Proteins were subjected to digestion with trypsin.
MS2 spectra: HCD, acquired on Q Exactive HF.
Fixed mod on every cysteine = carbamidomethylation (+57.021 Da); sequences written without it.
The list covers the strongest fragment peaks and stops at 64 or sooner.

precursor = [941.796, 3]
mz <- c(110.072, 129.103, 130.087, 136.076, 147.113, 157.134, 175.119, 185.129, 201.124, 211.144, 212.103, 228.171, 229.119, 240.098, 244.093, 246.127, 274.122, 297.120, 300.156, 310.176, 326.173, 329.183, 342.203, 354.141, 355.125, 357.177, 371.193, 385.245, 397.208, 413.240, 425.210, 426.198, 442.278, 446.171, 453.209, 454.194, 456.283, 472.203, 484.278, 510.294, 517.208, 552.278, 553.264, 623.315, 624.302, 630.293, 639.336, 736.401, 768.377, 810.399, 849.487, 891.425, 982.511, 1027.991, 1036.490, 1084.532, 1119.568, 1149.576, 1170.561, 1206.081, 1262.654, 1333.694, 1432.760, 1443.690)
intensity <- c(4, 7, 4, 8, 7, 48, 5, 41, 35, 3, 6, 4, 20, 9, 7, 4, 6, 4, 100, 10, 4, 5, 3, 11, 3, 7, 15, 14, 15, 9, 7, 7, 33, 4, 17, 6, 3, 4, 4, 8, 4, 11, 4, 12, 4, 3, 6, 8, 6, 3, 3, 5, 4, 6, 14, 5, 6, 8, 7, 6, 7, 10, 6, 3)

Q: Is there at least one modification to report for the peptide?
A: Nope.

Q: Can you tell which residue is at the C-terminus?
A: K, that is, lysine.

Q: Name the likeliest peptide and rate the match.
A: ALDIAGDICIYTNHFHTIEELSYK (prob. 99%)

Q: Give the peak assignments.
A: 110.072 (imm(H)) | 129.103 (y(1)-H2O+) | 130.087 (y(1)-NH3+) | 136.076 (imm(Y)) | 147.113 (y(1)+) | 157.134 (a(2)+) | 185.129 (b(2)+) | 201.124 (internal LS) | 229.119 (internal LD) | 244.093 (internal AGD) | 246.127 (internal IC-CO) | 274.122 (internal IC) | 300.156 (b(3)+) | 310.176 (y(2)+) | 342.203 (internal LDI) | 357.177 (internal DIAG) | 385.245 (a(4)+) | 397.208 (y(3)+) | 413.240 (b(4)+) | 446.171 (internal GDIC) | 456.283 (a(5)+) | 484.278 (b(5)+) | 510.294 (y(4)+) | 639.336 (y(5)+) | 768.377 (y(6)+) | 891.425 (y(14)++) | 982.511 (y(8)+) | 1027.991 (y(16)++) | 1084.532 (y(17)++) | 1119.568 (y(9)+) | 1170.561 (y(19)++) | 1206.081 (y(20)++)

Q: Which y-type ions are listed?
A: y1, y2, y3, y4, y5, y6, y8, y9, y14, y16, y17, y19 and y20.

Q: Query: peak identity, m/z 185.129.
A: The ion observed at m/z 185.129 is b(2)+. It represents the first 2 residues (AL), charge 1+.

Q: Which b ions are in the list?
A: b2, b3, b4 and b5.